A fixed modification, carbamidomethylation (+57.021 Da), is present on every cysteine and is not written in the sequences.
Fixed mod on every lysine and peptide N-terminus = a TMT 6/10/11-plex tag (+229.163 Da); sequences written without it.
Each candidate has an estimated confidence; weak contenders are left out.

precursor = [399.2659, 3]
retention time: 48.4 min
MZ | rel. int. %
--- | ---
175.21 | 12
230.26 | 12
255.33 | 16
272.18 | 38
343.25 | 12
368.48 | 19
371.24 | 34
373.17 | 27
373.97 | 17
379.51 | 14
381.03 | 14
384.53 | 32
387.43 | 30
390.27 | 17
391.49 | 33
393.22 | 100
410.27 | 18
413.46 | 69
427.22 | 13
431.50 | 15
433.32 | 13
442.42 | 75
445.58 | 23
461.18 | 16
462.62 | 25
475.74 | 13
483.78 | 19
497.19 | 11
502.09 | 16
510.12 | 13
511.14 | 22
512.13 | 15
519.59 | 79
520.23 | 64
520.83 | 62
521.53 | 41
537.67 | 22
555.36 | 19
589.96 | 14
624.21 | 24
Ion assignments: 175.21: y1+ | 272.18: y2+ | 371.24: y3+ | 427.22: y7++ | 343.25: b1+ | 442.42: b2+ | 555.36: b3+ | 413.46: b5++ | 393.22: p-H2O+++
Peptide call: LVINRVPR
Estimated probability: 0.98
Modifications: only the fixed ones | Molecular formula: C51[13C]4H99N16[15N]O12 | Share of listed intensity explained: 33% | Cleavages seen: 6 of 7 | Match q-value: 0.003 | Species: Mus musculus | Neutral mass: 1194.776 Da | Order not shown by the fragments: N4-R5

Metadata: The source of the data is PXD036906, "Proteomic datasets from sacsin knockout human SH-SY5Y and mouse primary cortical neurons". The sample was taken from Mus musculus. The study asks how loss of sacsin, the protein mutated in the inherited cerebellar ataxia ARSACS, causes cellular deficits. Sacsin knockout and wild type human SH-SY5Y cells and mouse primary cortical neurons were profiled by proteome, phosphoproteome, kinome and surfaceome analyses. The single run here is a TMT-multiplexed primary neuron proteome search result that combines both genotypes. Digest: trypsin. Fragmentation was done with CID. Fragments were measured at unit resolution, so match them within 0.5 m/z.